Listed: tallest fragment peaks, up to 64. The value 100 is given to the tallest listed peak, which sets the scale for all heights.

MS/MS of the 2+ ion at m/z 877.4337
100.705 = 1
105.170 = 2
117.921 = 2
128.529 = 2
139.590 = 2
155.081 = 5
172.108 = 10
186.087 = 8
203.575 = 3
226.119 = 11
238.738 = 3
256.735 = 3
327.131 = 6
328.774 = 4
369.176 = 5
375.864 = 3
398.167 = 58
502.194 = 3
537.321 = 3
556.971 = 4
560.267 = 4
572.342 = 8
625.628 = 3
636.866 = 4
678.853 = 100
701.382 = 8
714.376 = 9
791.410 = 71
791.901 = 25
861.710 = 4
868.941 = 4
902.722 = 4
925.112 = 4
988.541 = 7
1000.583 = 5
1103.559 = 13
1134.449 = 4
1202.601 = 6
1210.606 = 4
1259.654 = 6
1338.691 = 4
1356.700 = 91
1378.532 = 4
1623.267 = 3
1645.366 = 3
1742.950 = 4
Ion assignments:
ion	m/z
y6	572.342
y7	701.382
y10	988.541
y11	1103.559
y13	1259.654
y14	1356.700
y14 2+	678.853
y15 2+	714.376
y17 2+	791.410
b4	327.131
b5	398.167
y14-H2O	1338.691
internal PG	155.081
internal PGA	226.119
internal PGVD	369.176
Peptide call: GDPGAPGVDSSIEGPTGLK
P(correct): 0.90
Monoisotopic mass: 1752.8530 Da
Precursor mass error: -0.1 ppm
Cleavages seen: 8 of 18
Observed mass: 1752.853 Da
Order not shown by the fragments: G1-D2, P3-G4, G7-V8, S10-I12, G14-K19

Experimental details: Conditions of this sample: run type: standard. Peptide fragmentation: HCD. Source: synthetic peptides.